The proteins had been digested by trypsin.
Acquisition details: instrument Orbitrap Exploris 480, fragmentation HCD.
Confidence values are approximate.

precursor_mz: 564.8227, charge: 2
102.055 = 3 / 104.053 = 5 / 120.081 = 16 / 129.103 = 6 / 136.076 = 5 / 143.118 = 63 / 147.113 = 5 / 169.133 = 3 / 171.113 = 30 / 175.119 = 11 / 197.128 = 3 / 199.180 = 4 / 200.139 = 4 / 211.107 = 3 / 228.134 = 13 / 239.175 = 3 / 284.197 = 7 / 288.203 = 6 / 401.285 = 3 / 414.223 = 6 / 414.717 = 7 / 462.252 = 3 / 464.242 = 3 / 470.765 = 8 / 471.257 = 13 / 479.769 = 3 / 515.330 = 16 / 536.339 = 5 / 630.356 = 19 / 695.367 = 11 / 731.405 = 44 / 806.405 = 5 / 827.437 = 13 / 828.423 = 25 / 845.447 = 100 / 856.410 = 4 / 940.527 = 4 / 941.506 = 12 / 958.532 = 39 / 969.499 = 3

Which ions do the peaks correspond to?
175.119 y1 +R; 288.203 y2 +L; 401.285 y3 +L; 515.330 y4 +N; 630.356 y5 +D; 731.405 y6 +T; 845.447 y7 +N; 958.532 y8 +I; 479.769 y8++; 171.113 b2 +GI; 284.197 b3 +I; 827.437 y7-H2O; 828.423 y7-NH3; 414.223 y7-H2O++; 414.717 y7-NH3++; 940.527 y8-H2O; 941.506 y8-NH3; 470.765 y8-H2O++; 471.257 y8-NH3++; 143.118 a2; 200.139 internal IN-CO; 228.134 internal IN

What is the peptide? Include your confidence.
GIINTDNLLR
P(correct): 99%

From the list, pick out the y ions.
y1, y2, y3, y4, y5, y6, y7 and y8.

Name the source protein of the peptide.
Phosphate butyryltransferase (DW780_23035, A0A2J6A8X4, Bacteroides thetaiotaomicron), residues 100 to 109; number of other genes with the same peptide: 3.

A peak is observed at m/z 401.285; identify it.
At m/z 401.285: y3, corresponding to the last 3 residues (LLR), charge 1+.